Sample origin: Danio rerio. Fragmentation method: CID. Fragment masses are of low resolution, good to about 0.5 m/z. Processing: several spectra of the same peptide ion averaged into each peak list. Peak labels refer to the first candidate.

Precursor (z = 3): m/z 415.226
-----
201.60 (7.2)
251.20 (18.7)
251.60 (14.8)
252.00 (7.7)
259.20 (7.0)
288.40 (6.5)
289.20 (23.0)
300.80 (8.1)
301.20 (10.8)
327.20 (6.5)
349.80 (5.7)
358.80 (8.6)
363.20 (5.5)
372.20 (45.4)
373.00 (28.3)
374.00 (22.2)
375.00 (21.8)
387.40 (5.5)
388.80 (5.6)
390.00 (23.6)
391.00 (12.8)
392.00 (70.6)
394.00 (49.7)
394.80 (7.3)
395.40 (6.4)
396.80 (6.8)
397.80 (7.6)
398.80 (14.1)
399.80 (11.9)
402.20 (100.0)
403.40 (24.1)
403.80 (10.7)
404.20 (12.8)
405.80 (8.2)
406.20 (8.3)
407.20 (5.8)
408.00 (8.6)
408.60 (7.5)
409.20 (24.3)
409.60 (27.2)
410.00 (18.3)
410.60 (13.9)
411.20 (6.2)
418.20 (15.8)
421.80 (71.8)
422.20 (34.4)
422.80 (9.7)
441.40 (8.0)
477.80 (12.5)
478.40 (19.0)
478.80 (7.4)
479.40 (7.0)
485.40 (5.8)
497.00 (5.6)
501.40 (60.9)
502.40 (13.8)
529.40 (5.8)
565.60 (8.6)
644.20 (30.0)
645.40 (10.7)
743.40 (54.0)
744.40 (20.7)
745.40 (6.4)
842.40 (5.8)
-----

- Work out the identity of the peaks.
  402.20: y3; 421.80: b8^2; 501.40: y4; 743.40: b7; 372.20: b7^2; 644.20: b6; 409.60: precursor-18^3; 403.40: y3 M+1; 289.20: y2; 744.40: b7 M+1; 478.40: b9^2; 251.20: y4^2; 502.40: y4 M+1; 300.80: y5^2; 842.40: b8; 529.40: b5; 363.20: b7-18^2

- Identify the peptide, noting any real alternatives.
  QDIATDVVLNR (confident)

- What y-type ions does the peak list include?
  y2, y3, y4 and y5.

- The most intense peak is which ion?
  The ion observed at m/z 402.20 is y3. It represents the last 3 residues (LNR), charge 1+.